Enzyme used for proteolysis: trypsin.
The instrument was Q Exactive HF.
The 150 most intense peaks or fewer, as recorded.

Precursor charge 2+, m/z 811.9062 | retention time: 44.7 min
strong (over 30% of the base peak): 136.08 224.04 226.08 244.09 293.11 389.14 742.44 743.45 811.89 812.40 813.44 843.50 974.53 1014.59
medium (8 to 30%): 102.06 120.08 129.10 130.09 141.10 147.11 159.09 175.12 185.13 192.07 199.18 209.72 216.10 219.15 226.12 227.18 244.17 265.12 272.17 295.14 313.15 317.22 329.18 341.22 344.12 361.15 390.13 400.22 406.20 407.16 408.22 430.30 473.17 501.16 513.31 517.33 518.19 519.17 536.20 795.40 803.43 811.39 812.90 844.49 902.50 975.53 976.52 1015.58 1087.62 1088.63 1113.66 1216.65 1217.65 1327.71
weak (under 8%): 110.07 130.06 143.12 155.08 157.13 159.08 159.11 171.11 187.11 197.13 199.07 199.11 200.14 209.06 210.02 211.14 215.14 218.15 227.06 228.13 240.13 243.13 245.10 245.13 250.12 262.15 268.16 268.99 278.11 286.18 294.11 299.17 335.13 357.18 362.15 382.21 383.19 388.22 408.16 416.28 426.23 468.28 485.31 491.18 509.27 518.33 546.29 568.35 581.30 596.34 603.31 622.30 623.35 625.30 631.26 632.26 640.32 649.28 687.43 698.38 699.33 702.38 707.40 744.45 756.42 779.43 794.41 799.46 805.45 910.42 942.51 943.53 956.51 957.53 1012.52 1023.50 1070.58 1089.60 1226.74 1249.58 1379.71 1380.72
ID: ENYEIMTPQSIGLK
P(correct): 99%
Modifications: none
Calculated monoisotopic mass: 1621.8022 Da
Error: -2.7 ppm
Matched intensity: 51%
Backbone bonds with an ion: 10 of 13
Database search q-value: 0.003
Peak assignments: 147.11 (y1) | 317.22 (y3) | 430.30 (y4) | 517.33 (y5) | 742.44 (y7) | 843.50 (y8) | 974.53 (y9) | 1087.62 (y10) | 1216.65 (y11) | 1379.71 (y12) | 244.09 (b2) | 407.16 (b3) | 536.20 (b4) | 649.28 (b5) | 129.10 (y1-18) | 130.09 (y1-17) | 1070.58 (y10-17) | 226.08 (b2-18) | 227.06 (b2-17) | 389.14 (b3-18) | 390.13 (b3-17) | 518.19 (b4-18) | 519.17 (b4-17) | 102.06 (a1) | 216.10 (a2) | 143.12 (IG-28 internal) | 171.11 (IG internal) | 199.11 (TP internal) | 215.14 (EI-28 internal) | 226.12 (PQ internal) | 243.13 (EI internal) | 250.12 (NY-28 internal) | 265.12 (YE-28 internal) | 278.11 (NY internal) | 293.11 (YE internal) | 295.14 (PQS-18 internal) | 313.15 (PQS internal) | 329.18 (QSI internal) | 406.20 (YEI internal) | 426.23 (PQSI internal) | 596.34 (PQSIGL internal) | 136.08 (Imm-Y) | 245.10 (b2 13C) | 294.11 (YE internal 13C) | 408.16 (b3 13C) | 518.33 (y5 13C) | 743.45 (y7 13C) | 744.45 (y7 13C2) | 844.49 (y8 13C) | 975.53 (y9 13C) | 1088.63 (y10 13C) | 1217.65 (y11 13C)